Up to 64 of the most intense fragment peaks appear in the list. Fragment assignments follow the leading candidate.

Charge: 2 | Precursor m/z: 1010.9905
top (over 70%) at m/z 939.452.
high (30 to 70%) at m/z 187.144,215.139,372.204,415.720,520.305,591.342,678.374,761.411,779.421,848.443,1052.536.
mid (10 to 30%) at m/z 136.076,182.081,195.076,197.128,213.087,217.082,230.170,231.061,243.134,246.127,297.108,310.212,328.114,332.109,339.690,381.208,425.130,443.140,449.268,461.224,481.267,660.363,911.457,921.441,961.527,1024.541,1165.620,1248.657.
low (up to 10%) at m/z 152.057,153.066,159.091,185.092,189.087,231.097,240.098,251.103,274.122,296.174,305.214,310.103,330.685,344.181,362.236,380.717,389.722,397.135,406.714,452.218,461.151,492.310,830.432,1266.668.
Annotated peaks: 182.081 [y1+ +Y]; 297.108 [y2+ +D]; 362.236 [b1+ +[TMTpro]-G]; 449.268 [b2+ +S]; 520.305 [b3+ +A]; 591.342 [b4+ +A]; 678.374 [b5+ +S]; 779.421 [b6+ +T]; 939.452 [b7+ +C[Carbamidomethyl]]; 1052.536 [b8+ +I]; 1165.620 [b9+ +L]; 1266.668 [b10+ +T]; 660.363 [b5-H2O+]; 761.411 [b6-H2O+]; 921.441 [b7-H2O+]; 1248.657 [b10-H2O+]; 492.310 [a3+]; 911.457 [a7+]; 1024.541 [a8+]; 187.144 [int LT-CO]; 189.087 [int ST]; 197.128 [int LT-H2O]; 213.087 [int ET-H2O]; 215.139 [int LT]; 217.082 [int TD]; 231.061 [int DD]; 231.097 [int ET]; 243.134 [int IE]; 246.127 [int C[Carbamidomethyl]I-CO]; 274.122 [int C[Carbamidomethyl]I]; 332.109 [int TDD]; 344.181 [int TIE]; 461.151 [int ETDD]; 136.076 [Y immonium]; 305.214 [intact tag]
What it could be:
1. [TMTpro]-GSAASTC[Carbamidomethyl]ILTIETDDY, very high, 99%
Modifications: a TMTpro tag on the N-terminus and carbamidomethylation on C7
Chemical formula: C79[13C]7H138N18[15N]2O33S
Calculated monoisotopic mass: 2019.9631 Da
Error: +1.6 ppm
Matched intensity: 64%
Precursor neutral mass: 2019.966 Da
Order taken from the database: I11-D14

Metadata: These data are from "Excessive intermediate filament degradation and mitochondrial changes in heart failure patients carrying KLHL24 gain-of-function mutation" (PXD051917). The sample is from Homo sapiens. Protein cleavage by trypsin. The spectra come from Orbitrap Exploris 480, and fragmentation was by HCD.